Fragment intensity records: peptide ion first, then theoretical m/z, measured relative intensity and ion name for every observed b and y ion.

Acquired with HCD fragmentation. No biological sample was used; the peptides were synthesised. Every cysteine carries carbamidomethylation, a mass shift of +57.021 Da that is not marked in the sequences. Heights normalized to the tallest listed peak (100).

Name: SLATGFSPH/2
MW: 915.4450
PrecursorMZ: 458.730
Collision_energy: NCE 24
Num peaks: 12
156.0768 8 y1
201.1234 69 b2
253.1295 38 y2
272.1605 20 b3
323.1532 4 y6^2
340.1616 11 y3
358.6718 4 y7^2
373.2082 6 b4
487.2299 7 y4
544.2514 38 y5
645.2991 52 y6
716.3362 100 y7

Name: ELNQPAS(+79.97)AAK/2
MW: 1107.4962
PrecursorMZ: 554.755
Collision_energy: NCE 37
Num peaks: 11
147.1128 33 y1
218.1499 26 y2
243.1339 37 b2
289.1870 18 y3
312.6413 9 y6^2
357.1768 15 b3
456.1854 15 y4
485.2354 8 b4
527.2225 5 y5
624.2753 100 y6
866.3768 13 y8

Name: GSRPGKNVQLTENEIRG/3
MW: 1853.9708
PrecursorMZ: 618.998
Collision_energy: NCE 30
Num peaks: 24
145.0608 4 b2
232.1404 6 y2
301.1619 34 b3
345.2245 28 y3
349.1906 16 b7^2
398.7249 20 b8^2
409.7038 5 y7^2
462.7541 19 b9^2
474.2671 8 y4
519.2961 20 b10^2
569.8200 7 b11^2
583.3311 17 b6
588.3100 31 y5
634.3413 6 b12^2
691.3628 4 b13^2
697.3740 18 b7
717.3526 40 y6
755.8840 12 b14^2
777.9153 5 y14^2
796.4424 14 b8
818.4003 100 y7
924.5010 8 b9
931.4843 68 y8
1059.5430 21 y9

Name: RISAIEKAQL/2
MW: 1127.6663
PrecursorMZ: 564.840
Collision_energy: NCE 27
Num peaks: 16
132.1019 3 y1
260.1605 32 y2
270.1924 4 b2
331.1976 16 y3
357.2245 3 b3
399.7452 3 b7^2
428.2616 7 b4
435.2638 30 b8^2
459.2926 13 y4
499.2931 100 b9^2
541.3456 40 b5
588.3351 7 y5
670.3882 58 b6
798.4832 59 b7
869.5203 71 b8
972.5724 4 y9

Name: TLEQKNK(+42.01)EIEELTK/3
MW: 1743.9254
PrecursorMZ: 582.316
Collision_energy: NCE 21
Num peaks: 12
215.1390 22 b2
344.1816 3 b3
442.7455 3 b7^2
507.2667 5 b8^2
563.8088 2 b9^2
619.3297 4 y5
637.3535 5 y10^2
701.3828 14 y11^2
732.4138 6 y6
765.9041 100 y12^2
822.4462 4 y13^2
861.4564 3 y7

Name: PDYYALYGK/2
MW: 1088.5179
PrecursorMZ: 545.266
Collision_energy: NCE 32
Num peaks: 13
147.1128 18 y1
204.1343 51 y2
213.0870 100 b2
367.1976 82 y3
376.1503 36 b3
480.2816 33 y4
539.2136 8 b4
551.3188 46 y5
610.2507 17 b5
714.3821 42 y6
723.3348 10 b6
877.4454 53 y7
992.4724 67 y8

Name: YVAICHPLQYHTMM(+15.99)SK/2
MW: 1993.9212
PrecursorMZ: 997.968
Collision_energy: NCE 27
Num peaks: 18
263.1390 27 b2
334.1761 55 b3
381.1802 18 y3
512.2207 27 y4
607.2908 18 b5
613.2684 18 y5
744.3497 55 b6
750.3273 18 y6
774.8414 36 y12^2
831.3835 18 y13^2
866.9020 55 y14^2
881.3991 27 b14^2
913.3906 18 y7
954.4866 18 b8
1245.6085 18 b10
1251.5861 100 y10
1388.6449 27 y11
1548.6757 18 y12